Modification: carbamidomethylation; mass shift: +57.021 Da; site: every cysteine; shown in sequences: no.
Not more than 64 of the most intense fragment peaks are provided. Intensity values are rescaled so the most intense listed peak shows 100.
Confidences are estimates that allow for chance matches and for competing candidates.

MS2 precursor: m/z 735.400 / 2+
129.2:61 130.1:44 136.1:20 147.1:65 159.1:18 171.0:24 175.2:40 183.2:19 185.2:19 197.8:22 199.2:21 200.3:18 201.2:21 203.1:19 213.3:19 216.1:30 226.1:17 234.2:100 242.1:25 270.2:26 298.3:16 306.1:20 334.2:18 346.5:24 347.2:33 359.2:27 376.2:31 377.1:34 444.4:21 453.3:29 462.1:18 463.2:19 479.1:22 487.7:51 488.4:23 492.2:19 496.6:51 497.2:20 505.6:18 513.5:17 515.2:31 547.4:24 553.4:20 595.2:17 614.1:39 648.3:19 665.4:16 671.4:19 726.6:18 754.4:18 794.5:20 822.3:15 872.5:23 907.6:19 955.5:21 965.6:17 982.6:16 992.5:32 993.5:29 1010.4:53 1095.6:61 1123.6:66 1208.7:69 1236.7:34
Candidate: QDDRPPLTSLLSK [99%]
Formula: C63H108N18O22
Monoisotopic mass: 1468.7886 Da
Cleavages seen: 10 of 12
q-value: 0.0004
Source protein: Cytoskeleton-associated protein 5 (CKAP5, Q14008)
Position in protein: 1953-1965
Protein's organism: Homo sapiens
Order not shown by the fragments: P5-L7
Peak identities:
ion	m/z
y1	147.1
y2	234.2
y3	347.2
y5	547.4
y6	648.3
y9	955.5
y11^2+	614.1
y12^2+	671.4
b3	359.2
b4	515.2
b7	822.3
b9	1010.4
b10	1123.6
b11	1236.7
y1-18	129.2
b2-18	226.1
b4-18	497.2
b5-17	595.2
b9-18	992.5
a2 or y2-18	216.1
parent-18^2+	726.6

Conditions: Biological source: Homo sapiens. Conditions of this sample: run type: fraction series; strain: HCCLM3; material: cultured cells; health: hepatocellular carcinoma; medium: DMEM with 10% fetal bovine serum; extract: whole-cell lysate tryptic peptides, high-pH reversed-phase fractionated; fraction: 5. The protease here was trypsin. Fragmentation: HCD; instrument: Q Exactive HF. Fragment masses are of low resolution, good to about 0.5 m/z.